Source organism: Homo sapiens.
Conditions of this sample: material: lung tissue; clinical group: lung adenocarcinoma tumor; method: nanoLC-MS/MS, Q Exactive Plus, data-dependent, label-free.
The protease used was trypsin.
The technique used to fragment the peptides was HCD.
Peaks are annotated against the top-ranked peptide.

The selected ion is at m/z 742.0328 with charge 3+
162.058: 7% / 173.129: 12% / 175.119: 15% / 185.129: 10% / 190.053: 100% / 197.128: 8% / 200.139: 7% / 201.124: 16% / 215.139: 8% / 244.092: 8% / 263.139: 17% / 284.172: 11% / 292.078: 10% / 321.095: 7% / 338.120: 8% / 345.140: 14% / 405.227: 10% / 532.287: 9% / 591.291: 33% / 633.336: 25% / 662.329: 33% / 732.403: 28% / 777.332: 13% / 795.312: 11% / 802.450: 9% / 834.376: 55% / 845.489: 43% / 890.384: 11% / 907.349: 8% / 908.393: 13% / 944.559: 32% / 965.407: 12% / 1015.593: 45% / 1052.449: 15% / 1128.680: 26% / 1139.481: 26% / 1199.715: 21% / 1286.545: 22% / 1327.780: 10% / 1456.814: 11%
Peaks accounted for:
190.053: b1
1015.593: y9
845.489: y7
944.559: y8
732.403: y6
1128.680: y10
633.336: y5
1199.715: y11
201.124: int SL
173.129: int SL-28
1456.814: y13
284.172: y2
1327.780: y12
292.078: int MC[+57.0215]
185.129: int AL
532.287: y4
162.058: a1
321.095: b2
Best hit: [+42.0106]-M[+15.9949]MC[+57.0215]SSLEQALAVLVTTFHK (fairly confident, 90%); else [+42.0106]-MM[+15.9949]C[+57.0215]SSLEQALAVLVTTFHK (doubtful, 5%)
Modifications: acetylation on the N-terminus, oxidation on M1 and carbamidomethylation on C3
Formula: C96H158N24O30S3
Calculated monoisotopic mass: 2223.0738 Da
Mass error: +1.3 ppm
Source protein: Protein S100-A2 (S100A2, P29034)
Protein positions: 1-19